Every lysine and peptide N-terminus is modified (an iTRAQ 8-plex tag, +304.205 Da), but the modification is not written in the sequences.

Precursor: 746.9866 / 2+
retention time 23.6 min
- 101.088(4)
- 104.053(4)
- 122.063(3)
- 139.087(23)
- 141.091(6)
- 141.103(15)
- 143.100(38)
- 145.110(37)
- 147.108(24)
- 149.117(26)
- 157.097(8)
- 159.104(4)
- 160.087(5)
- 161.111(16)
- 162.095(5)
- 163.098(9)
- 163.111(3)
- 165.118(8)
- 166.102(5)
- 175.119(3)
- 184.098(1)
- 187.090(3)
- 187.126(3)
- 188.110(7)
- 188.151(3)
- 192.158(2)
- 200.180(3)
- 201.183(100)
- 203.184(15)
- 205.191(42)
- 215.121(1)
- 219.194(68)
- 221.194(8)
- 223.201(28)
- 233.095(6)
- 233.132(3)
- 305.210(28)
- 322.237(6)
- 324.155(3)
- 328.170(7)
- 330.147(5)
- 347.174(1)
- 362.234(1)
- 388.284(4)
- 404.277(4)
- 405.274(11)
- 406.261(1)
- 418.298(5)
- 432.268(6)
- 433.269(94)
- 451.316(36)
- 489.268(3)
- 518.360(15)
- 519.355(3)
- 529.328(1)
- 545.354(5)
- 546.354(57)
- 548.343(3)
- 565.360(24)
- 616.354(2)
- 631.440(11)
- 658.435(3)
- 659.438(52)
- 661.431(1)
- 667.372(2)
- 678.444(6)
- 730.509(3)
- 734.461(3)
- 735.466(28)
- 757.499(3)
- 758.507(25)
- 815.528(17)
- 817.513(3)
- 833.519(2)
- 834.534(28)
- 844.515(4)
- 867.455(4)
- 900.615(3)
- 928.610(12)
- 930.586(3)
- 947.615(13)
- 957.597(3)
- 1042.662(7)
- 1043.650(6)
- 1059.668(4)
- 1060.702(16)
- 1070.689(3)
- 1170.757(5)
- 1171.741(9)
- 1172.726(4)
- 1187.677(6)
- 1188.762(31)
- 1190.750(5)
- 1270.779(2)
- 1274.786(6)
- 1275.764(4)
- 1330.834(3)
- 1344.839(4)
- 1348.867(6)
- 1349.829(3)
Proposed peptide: QLIVGINK
Confidence: near certain, 99%
Chemical formula: C54[13C]14H121N17[15N]2O17
Intensity explained: 41%
Bond coverage: 7 of 7
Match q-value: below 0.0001
Fragment matches:
- tag ion, 305.21
- a1, 405.27
- b1, 433.27
- y1, 451.32
- a2, 518.36
- b2-17, 529.33
- b2, 546.35
- y2, 565.36
- a3, 631.44
- b3, 659.44
- y3, 678.44
- a4, 730.51
- y4, 735.47
- b4, 758.51
- b5, 815.53
- y5-17, 817.51
- y5, 834.53
- a6, 900.62
- b6, 928.61
- y6-17, 930.59
- y6, 947.62
- b7, 1042.66
- y7, 1060.70

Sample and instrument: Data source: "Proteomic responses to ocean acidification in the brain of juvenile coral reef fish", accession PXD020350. The sample under study is from Acanthochromis polyacanthus. Experimental condition: material: whole brain; time: juvenile, 5 weeks old; extract: protein, tryptic peptides, SCX fractionated; mixed channels: control and elevated CO2 (short-term, long-term, inter-generational) for sensitive and tolerant parental phenotypes. Peptides were generated by digestion with trypsin. These spectra were measured on Q Exactive HF.